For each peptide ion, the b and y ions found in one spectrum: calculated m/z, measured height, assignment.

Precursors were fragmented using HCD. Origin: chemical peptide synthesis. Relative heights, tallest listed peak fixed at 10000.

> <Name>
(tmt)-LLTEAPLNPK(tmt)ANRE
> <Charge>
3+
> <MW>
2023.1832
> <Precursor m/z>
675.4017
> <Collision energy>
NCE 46
       M/Z         RA      label
   304.162        700         y2
   343.254       9902         b1
   418.204        700         y3
   456.338       5601         b2
   472.280       1300       y6^2
   489.242       1300         y4
   529.301        400       y7^2
   557.386       4199         b3
   634.370       1100       y9^2
   669.888        500      y10^2
   686.429      10000         b4
   757.466       6201         b5
   841.475        200      y13^2
   846.500        400         y5
   854.518        400         b6
   943.552       2100         y6
   967.603        300         b7
  1057.595        800         y7
  1081.646        300         b8
  1170.679        300         y8
  1267.732       1500         y9
  1338.769        600        y10
  1467.812        300        y11
  1568.859        300        y12

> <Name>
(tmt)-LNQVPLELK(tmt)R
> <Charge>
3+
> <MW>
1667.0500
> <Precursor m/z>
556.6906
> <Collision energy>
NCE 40
       M/Z         RA      label
   175.119       5898         y1
   266.692        100       y2^2
   323.234       2400       y3^2
   343.254       2900         b1
   387.755        300       y4^2
   444.297        100       y5^2
   457.297       4399         b2
   492.824       3301       y6^2
   532.377        400         y2
   542.358        900       y7^2
   585.356      10000         b3
   606.387        400       y8^2
   645.461       1000         y3
   663.409       1899       y9^2
   684.424       5098         b4
   747.476       2200       b9^2
   774.503        800         y4
   781.477        200         b5
   887.588        900         y5
   894.561        500         b6
   984.640       9902         y6
  1023.604        900         b7
  1083.709       1100         y7
  1136.688        300         b8
  1211.767        300         y8
  1325.810        200         y9

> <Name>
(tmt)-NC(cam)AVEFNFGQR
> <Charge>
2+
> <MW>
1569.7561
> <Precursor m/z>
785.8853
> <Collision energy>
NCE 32
       M/Z         RA      label
   175.119       7300         y1
   303.178        400         y2
   344.213       5498         b1
   360.199       1300         y3
   504.244       4099         b2
   507.267       1600         y4
   575.281       5498         b3
   621.310       1500         y5
   674.349       7100         b4
   768.379       7002         y6
   803.392      10000         b5
   897.421       3601         y7
   950.460       3799         b6
   996.490       3000         y8
  1064.503       5000         b7
  1067.527       3201         y9
  1211.572       1801         b8
  1227.557       3501        y10
  1268.593       1500         b9
  1396.652       3000        b10

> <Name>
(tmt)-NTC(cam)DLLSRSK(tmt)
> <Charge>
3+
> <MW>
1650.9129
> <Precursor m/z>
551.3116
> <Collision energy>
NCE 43
       M/Z         RA      label
   310.208        400       y3^2
   344.213       2200         b1
   353.724        500       y4^2
   376.276       2000         y1
   410.266        500       y5^2
   445.261       1500         b2
   463.308       4399         y2
   466.808       7202       y6^2
   524.322        400       y7^2
   595.313        400       b8^2
   604.337        700       y8^2
   605.291       1000         b3
   619.409        100         y3
   638.829        200       b9^2
   654.861        700       y9^2
   706.441        400         y4
   720.318      10000         b4
   819.525        200         y5
   833.402       2100         b5
   932.609        200         y6
   946.487        500         b6
  1033.519        100         b7
  1047.636        100         y7
  1308.714        100         y9

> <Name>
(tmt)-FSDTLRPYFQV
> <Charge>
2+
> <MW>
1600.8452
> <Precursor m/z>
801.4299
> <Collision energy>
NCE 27
       M/Z         RA      label
   246.145        900         y2
   377.239       2200         b1
   464.271       1100         b2
   475.269       3000       b6^2
   579.298      10000         b3
   605.327       1000       b8^2
   653.329       3601         y5
   678.861       2200       b9^2
   742.890       7100      b10^2
   793.429       3301         b5
   922.515       1000         y7
   949.530       2300         b6
  1023.562       9399         y8
  1138.589       1000         y9
  1225.621       2700        y10

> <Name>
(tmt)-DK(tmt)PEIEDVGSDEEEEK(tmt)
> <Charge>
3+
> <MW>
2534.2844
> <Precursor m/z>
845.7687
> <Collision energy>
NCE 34
       M/Z         RA      label
   345.197       1500         b1
   351.731        800       b2^2
   376.276       1500         y1
   400.258        100       b3^2
   464.779       2500       b4^2
   505.318       1400         y2
   521.321       1000       b5^2
   585.842       1700       b6^2
   634.361       1700         y3
   643.356      10000       b7^2
   692.890       1801       b8^2
   702.455        400         b2
   721.401       1200       b9^2
   763.404       1200         y4
   764.917        400      b10^2
   822.430       1899      b11^2
   886.951        900      b12^2
   892.446       1100         y5
   928.550        200         b4
   951.473        700      b13^2
  1007.473        800         y6
  1015.994        300      b14^2
  1041.635        200         b5
  1080.515        200      b15^2
  1094.505        700         y7
  1096.055        600      y15^2
  1151.526       1801         y8
  1170.677        200         b6
  1250.595       1000         y9
  1285.704        600         b7
  1365.622        400        y10
  1384.772        100         b8
  1494.665        200        y11

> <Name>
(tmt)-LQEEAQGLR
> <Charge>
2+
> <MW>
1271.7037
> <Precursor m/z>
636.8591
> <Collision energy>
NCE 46
       M/Z         RA      label
   175.119      10000         y1
   288.203        800         y2
   343.254       5801         b1
   345.224       1700         y3
   471.313       5298         b2
   473.283        900         y4
   544.320       3799         y5
   600.355       5601         b3
   673.363       1801         y6
   729.398       6201         b4
   800.435       2100         b5
   802.405        700         y7
   928.494        700         b6
   930.464        900         y8
   985.515        500         b7

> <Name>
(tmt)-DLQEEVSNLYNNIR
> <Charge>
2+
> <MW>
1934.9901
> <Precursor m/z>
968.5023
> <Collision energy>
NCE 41
       M/Z         RA      label
   175.119       3601         y1
   288.203        900         y2
   345.197      10000         b1
   402.246        700         y3
   458.281       2800         b2
   516.289        800         y4
   586.340       3501         b3
   679.352        700         y5
   715.382       3101         b4
   792.436        500         y6
   844.425       4399         b5
   906.479        400         y7
   943.493       1200         b6
   993.511        800         y8
  1030.525        800         b7
  1092.580        900         y9
  1144.568       1100         b8
  1221.622        700        y10
  1257.652        200         b9
  1350.665        500        y11
  1478.723        200        y12
  1591.807        600        y13

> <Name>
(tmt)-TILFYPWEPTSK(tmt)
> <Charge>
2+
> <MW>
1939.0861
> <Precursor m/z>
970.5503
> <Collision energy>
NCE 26
       M/Z         RA      label
   331.218       1801         b1
   376.276       1000         y1
   444.302       3301         b2
   463.308        800         y2
   537.295        300       y7^2
   557.386       4900         b3
   564.355        100         y3
   618.827        300       y8^2
   661.408       7300         y4
   704.454       7002         b4
   790.451       1000         y5
   867.518      10000         b5
   964.570        200         b6
   976.530        500         y6
  1073.583       8599         y7
  1150.650        300         b7
  1236.646       2200         y8
  1279.692       1500         b8
  1383.715       1200         y9
  1496.799        700        y10
  1609.883        200        y11

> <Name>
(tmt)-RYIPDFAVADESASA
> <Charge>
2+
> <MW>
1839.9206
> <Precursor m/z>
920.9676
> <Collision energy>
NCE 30
       M/Z         RA      label
   177.087       1300         y2
   248.124        400         y3
   335.156        300         y4
   386.271        400         b1
   464.199        200         y5
   546.806       2500       b7^2
   549.335        400         b2
   596.340       3401       b8^2
   631.858       2500       b9^2
   650.263        300         y7
   662.419       2300         b3
   689.372      10000      b10^2
   753.893       6499      b11^2
   797.409       5400      b12^2
   832.928       2800      b13^2
   874.498       3701         b5
   876.444       2700      b14^2
   967.437        300        y10
  1021.567        500         b6
  1092.604       1100         b7
  1179.516        300        y12
  1191.672       1400         b8
  1262.709        900         b9
  1377.736        900        b10
  1506.779        400        b11
  1593.811        200        b12

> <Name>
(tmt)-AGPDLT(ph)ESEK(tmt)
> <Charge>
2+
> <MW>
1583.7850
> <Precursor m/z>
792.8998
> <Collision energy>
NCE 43
       M/Z         RA      label
   301.207       6602         b1
   358.229       4399         b2
   376.276       4900         y1
   455.282        400         b3
   505.318       1400         y2
   570.308      10000         b4
   592.350       2700         y3
   683.393        700         b5
   721.393       1200         y4

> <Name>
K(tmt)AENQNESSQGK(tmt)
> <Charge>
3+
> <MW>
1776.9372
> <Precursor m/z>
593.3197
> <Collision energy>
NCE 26
       M/Z         RA      label
   281.182        700       y3^2
   324.698        500       y4^2
   376.276       1400         y1
   400.727       1700       b5^2
   429.302       1300         b2
   433.297      10000         y2
   457.748       2200       b6^2
   522.270       6299       b7^2
   553.786        400       y8^2
   558.345       1801         b3
   561.356       4900         y3
   565.786       1600       b8^2
   609.302       1600       b9^2
   648.388       6201         y4
   672.388       2000         b4
   735.420       7100         y5
   800.446       2700         b5
   864.462       1600         y6
   978.505       1500         y7
  1043.532        700         b7